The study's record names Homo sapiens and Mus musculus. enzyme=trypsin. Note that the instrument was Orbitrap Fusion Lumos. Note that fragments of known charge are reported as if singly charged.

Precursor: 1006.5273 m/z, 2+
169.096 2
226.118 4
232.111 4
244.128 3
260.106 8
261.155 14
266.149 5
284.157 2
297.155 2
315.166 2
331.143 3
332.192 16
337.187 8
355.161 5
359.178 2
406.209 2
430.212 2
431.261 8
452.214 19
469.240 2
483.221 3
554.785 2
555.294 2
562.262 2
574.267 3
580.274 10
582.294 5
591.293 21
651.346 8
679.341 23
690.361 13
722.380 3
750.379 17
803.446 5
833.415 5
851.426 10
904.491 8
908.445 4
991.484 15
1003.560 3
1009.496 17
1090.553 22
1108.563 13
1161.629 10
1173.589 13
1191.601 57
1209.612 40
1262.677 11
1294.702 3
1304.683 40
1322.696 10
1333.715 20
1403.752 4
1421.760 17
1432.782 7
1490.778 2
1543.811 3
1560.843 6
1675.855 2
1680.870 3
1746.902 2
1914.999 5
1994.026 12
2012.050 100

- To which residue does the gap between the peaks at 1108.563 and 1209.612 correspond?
  A residue mass of 101.048, that of threonine (T), matches the observed gap of 101.049.

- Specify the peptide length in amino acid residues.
  Residues: 20.

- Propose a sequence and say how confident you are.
  * PPAADQVATGTVTIVC(+57.02)VANK	very high, 99%

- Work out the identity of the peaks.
  internal PA 169.096 | internal VC(+57.02)-CO 232.111 | y2-NH3 244.128 | internal VC(+57.02) 260.106 | y2 261.155 | b3 266.149 | y3-NH3 315.166 | internal C(+57.02)VA 331.143 | y3 332.192 | b4 337.187 | internal PAAD 355.161 | internal VC(+57.02)V 359.178 | internal VC(+57.02)VA 430.212 | y4 431.261 | b5 452.214 | internal PAADQ 483.221 | b6-H2O 562.262 | y5-NH3 574.267 | b6 580.274 | y5 591.293 | a7 651.346 | b7 679.341 | y6 690.361 | a8 722.380 | b8 750.379 | y7 803.446 | b9-H2O 833.415 | b9 851.426 | y8 904.491 | b10 908.445 | b11-H2O 991.484 | y9 1003.560 | b11 1009.496 | b12-H2O 1090.553 | b12 1108.563 | y11 1161.629 | b13-H2O 1191.601 | b13 1209.612 | y12 1262.677 | a14 1294.702 | b14-H2O 1304.683 | b14 1322.696 | y13 1333.715 | b15-H2O 1403.752 | b15 1421.760 | y14 1432.782 | y15-NH3 1543.811 | y15 1560.843 | y16 1675.855 | b17 1680.870 | y17 1746.902 | y19 1914.999 | p 2012.050